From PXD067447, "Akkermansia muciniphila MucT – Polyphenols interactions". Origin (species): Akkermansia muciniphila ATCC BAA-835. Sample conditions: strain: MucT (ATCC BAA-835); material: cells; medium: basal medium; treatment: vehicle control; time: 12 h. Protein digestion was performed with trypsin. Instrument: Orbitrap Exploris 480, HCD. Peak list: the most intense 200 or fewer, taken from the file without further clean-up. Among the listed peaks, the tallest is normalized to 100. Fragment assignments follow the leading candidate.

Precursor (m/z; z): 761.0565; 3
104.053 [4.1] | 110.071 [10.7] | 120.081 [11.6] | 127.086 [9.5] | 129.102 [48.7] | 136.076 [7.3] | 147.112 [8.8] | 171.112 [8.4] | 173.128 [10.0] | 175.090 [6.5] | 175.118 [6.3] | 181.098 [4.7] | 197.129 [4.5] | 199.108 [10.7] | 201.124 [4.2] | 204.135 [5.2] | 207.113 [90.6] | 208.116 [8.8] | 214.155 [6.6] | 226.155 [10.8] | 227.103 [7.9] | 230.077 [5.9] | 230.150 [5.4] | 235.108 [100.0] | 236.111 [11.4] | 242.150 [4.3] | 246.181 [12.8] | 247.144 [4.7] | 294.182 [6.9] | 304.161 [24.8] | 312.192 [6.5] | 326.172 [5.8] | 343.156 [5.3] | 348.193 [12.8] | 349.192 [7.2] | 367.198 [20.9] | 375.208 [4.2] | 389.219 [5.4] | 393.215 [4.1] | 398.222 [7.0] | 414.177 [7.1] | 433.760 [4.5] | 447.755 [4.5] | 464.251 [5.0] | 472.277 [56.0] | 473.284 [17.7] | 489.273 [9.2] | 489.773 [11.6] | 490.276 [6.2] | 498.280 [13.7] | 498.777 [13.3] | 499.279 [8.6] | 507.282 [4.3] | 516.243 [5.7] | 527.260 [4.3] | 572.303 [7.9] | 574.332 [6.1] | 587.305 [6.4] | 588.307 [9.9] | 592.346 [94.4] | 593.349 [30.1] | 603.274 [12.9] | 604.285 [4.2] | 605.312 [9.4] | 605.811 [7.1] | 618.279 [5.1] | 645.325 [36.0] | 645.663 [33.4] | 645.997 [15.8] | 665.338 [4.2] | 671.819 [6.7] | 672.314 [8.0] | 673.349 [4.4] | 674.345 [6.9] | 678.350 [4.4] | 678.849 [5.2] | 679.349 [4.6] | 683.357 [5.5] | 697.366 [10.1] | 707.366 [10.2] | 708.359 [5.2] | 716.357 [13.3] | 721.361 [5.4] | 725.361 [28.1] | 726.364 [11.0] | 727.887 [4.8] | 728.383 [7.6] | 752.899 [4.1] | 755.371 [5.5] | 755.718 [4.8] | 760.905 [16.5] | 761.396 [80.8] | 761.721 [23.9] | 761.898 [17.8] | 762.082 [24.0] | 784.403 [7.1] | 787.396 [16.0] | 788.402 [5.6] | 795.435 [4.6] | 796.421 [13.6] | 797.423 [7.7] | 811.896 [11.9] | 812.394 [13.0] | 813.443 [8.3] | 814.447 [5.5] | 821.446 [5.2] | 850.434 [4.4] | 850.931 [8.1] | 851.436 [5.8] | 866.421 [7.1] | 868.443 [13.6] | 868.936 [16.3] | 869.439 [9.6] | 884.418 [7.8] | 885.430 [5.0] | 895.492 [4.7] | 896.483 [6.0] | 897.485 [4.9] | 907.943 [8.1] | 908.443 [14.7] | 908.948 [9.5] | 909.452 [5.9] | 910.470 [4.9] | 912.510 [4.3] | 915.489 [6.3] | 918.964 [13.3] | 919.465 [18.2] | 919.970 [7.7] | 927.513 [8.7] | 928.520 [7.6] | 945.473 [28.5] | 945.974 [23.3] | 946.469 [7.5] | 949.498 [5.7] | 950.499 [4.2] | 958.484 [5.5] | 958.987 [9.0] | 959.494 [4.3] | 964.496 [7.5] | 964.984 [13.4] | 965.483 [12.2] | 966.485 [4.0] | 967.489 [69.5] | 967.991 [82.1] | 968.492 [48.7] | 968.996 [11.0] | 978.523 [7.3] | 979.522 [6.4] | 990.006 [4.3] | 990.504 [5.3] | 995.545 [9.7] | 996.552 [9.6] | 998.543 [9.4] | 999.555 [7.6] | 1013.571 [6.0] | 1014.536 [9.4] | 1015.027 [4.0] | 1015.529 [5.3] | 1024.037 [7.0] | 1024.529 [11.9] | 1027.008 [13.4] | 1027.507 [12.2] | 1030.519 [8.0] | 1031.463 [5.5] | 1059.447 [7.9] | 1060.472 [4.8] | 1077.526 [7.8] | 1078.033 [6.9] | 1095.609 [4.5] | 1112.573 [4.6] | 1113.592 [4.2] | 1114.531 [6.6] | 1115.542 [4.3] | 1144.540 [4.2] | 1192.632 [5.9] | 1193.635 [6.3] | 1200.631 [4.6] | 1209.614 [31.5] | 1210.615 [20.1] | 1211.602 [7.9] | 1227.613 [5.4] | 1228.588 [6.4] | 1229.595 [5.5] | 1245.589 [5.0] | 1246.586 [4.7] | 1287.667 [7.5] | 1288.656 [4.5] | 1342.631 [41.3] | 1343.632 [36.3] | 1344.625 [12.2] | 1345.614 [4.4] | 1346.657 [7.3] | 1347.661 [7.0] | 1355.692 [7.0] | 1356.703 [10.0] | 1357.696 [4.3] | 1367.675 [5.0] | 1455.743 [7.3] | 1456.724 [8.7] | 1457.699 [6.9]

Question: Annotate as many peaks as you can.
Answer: 147.112 [y(1)] | 204.135 [y(2)] | 367.198 [y(3)] | 592.346 [y(5)] | 707.366 [y(6)] | 949.498 [y(8)] | 1112.573 [y(9)] | 1209.614 [y(10)] | 605.312 [y(10) 2+] | 811.896 [y(13) 2+] | 868.443 [y(14) 2+] | 918.964 [y(15) 2+] | 967.489 [y(16) 2+] | 645.325 [y(16) 3+] | 1024.037 [y(17) 2+] | 235.108 [b(2)] | 348.193 [b(3)] | 129.102 [y(1)-H2O] | 1457.699 [y(12)-H2O] | 958.484 [y(16)-H2O 2+] | 1030.519 [b(17)-H2O 2+] | 207.113 [a(2)] | 294.182 [int(LPT-H2O)] | 312.192 [int(LPT)] | 326.172 [int(IDP)] | 389.219 [int(PKY)] | 414.177 [int(FEH)] | 527.260 [int(IFEH)] | 588.307 [int(PTIFE)] | 618.279 [int(PYEID)] | 725.361 [int(PTIFEH)] | 110.071 [imm(H)] | 120.081 [imm(F)] | 136.076 [imm(Y)] | 208.116 [a(2) isotope] | 236.111 [b(2) isotope] | 593.349 [y(5) isotope] | 605.811 [y(10) 2+ isotope] | 645.663 [y(16) 3+ isotope] | 645.997 [y(16) 3+ 2nd isotope] | 726.364 [int(PTIFEH) isotope] | 812.394 [y(13) 2+ isotope] | 919.465 [y(15) 2+ isotope] | 919.970 [y(15) 2+ 2nd isotope] | 950.499 [y(8) isotope] | 958.987 [y(16)-H2O 2+ isotope] | 959.494 [y(16)-H2O 2+ 2nd isotope] | 967.991 [y(16) 2+ isotope] | 968.492 [y(16) 2+ 2nd isotope] | 968.996 [y(16) 2+ 3rd isotope] | 1210.615 [y(10) isotope]

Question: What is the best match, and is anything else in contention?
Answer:
* SFLPTIFEHPYEIDPKYGK, 99%
Probable co-eluting peptide: QLVKTGADVTVLDNMVYGHAGALVDPEVK/4 at m/z 760.66, with 242.150 [b(2)] | 246.181 [y(2)] | 472.277 [y(4)] | 587.305 [y(5)] | 813.443 [b(8)] | 912.510 [b(9)] | 927.513 [y(9)] | 1192.632 [y(12)] | 1355.692 [y(13)]